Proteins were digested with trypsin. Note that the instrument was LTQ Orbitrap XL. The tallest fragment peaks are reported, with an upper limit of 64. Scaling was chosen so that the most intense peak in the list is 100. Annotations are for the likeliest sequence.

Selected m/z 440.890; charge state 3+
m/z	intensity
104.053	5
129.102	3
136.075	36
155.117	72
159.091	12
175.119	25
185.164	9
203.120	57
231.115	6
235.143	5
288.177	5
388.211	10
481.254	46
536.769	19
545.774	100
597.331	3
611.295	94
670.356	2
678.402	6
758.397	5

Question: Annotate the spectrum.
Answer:
ion	m/z
y1	175.119
y4²⁺	288.177
y6²⁺	388.211
y7²⁺	481.254
y8²⁺	545.774
y9²⁺	611.295
b2	231.115
y6-NH3	758.397
y8-H2O²⁺	536.769
a2	203.120
immonium M	104.053
immonium W	159.091

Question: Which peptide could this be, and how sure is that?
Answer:
#1 VMEWAEMLRR [99%]